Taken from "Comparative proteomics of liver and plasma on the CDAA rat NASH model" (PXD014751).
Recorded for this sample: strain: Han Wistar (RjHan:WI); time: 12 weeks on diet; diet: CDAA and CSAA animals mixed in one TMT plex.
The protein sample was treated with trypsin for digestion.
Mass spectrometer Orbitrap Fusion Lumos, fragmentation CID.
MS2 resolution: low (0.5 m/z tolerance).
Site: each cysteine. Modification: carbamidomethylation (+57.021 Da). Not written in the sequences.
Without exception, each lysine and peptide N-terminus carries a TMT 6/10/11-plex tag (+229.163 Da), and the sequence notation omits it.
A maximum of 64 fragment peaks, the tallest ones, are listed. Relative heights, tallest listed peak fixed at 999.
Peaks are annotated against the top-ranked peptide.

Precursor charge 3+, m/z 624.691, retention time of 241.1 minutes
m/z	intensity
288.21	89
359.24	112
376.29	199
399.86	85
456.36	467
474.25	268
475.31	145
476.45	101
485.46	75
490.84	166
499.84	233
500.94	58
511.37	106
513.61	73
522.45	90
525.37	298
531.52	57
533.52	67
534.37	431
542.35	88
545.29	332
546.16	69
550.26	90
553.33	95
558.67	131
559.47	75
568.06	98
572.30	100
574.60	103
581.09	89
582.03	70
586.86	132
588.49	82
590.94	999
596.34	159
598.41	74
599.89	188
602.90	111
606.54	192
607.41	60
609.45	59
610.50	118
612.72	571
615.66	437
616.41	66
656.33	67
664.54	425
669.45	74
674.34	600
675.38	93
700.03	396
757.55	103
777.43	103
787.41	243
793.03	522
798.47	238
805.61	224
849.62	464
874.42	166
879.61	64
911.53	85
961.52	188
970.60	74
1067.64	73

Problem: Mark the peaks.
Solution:
mz,ion
288.21,y(2)
359.24,y(3)
474.25,y(4)
545.29,y(5)
674.34,y(6)
787.41,y(7)
874.42,y(8)
961.52,y(9)
485.46,b(3)
598.41,b(4)
669.45,b(5)
798.47,b(6)
911.53,b(7)
499.84,b(8)++
599.89,b(10)++
664.54,b(11)++
700.03,b(12)++
757.55,b(13)++
793.03,b(14)++
849.62,b(15)++
656.33,y(6)-H2O
777.43,y(15)-H2O++
490.84,b(8)-H2O++
1067.64,b(9)-H2O
534.37,b(9)-H2O++
590.94,b(10)-H2O++
546.16,y(5) M+1
675.38,y(6) M+1

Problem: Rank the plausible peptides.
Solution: AALLAELSSLEADALR
Match probability: 99%

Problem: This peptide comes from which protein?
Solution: UDP-N-acetylhexosamine pyrophosphorylase-like protein 1 (Uap1l1, B5DEH4), residues 32 to 47; it is shared, with other genes numbering 1.